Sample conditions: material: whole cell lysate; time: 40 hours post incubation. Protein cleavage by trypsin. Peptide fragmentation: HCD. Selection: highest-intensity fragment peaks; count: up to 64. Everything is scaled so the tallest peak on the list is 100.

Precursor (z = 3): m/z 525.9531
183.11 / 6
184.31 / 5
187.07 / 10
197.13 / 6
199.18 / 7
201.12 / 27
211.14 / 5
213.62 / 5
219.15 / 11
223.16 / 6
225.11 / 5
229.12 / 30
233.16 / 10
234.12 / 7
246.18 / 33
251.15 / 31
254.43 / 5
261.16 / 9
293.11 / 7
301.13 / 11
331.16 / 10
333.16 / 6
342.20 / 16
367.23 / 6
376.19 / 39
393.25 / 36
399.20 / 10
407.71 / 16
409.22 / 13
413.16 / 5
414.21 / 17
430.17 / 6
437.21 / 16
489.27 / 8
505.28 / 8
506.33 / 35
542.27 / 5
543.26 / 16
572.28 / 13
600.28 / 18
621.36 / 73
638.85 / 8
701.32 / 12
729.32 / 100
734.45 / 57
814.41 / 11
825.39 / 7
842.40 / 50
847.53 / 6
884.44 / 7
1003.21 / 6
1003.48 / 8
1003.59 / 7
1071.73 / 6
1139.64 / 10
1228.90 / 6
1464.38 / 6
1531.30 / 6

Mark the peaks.
246.18 -> y(2), 393.25 -> y(3), 197.13 -> y(3)(2+), 506.33 -> y(4), 621.36 -> y(5), 734.45 -> y(6), 847.53 -> y(7), 1139.64 -> y(9), 638.85 -> y(10)(2+), 187.07 -> b(2), 437.21 -> b(4), 600.28 -> b(5), 729.32 -> b(6), 842.40 -> b(7), 409.22 -> a(4), 572.28 -> a(5), 701.32 -> a(6), 814.41 -> a(7), 201.12 -> internal LD-CO, 223.16 -> internal LH-CO, 229.12 -> internal LD, 233.16 -> internal IF-CO, 251.15 -> internal LH, 261.16 -> internal IF, 293.11 -> internal YE, 301.13 -> internal HY, 342.20 -> internal ILD, 376.19 -> internal DIF, 414.21 -> internal LHY, 430.17 -> internal HYE, 489.27 -> internal LDIF, 543.26 -> internal ELHY

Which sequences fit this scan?
1) GELHYEILDIFVK	confident, 99%